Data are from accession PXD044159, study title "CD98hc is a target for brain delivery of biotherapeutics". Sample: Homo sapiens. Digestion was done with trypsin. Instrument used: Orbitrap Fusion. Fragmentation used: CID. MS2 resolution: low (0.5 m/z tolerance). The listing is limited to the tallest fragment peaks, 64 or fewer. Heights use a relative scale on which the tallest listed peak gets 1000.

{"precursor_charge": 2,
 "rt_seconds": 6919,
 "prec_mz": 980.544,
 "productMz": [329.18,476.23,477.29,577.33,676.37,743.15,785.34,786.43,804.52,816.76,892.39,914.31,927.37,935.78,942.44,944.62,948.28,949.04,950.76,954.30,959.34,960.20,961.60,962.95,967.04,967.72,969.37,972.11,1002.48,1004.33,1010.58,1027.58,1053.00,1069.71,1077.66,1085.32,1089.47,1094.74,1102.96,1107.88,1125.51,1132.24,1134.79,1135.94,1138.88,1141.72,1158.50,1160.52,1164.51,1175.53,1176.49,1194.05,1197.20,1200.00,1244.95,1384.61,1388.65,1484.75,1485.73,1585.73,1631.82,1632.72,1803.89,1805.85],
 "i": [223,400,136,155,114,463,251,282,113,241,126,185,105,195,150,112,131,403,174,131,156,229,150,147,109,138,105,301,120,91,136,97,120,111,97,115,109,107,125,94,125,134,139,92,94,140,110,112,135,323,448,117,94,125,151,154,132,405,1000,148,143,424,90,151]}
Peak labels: y3 = 577.33 | y4 = 676.37 | y5 = 804.52 | y8 = 1175.53 | y11 = 1484.75 | y11^2+ = 743.15 | y12 = 1631.82 | b1 = 329.18 | b2 = 476.23 | b5 = 785.34 | b6 = 914.31 | b7 = 1027.58 | y5-H2O = 786.43 | b2 M+1 = 477.29
Proposed peptide: [TMT6plex]-VFPPDEIEQVSNK[TMT6plex] - secure, 99%
PTMs: a TMT 6/10/11-plex tag on the N-terminus and a TMT 6/10/11-plex tag on K13; Chemical formula: C83[13C]8H144N18[15N]2O27; Taxon: Homo sapiens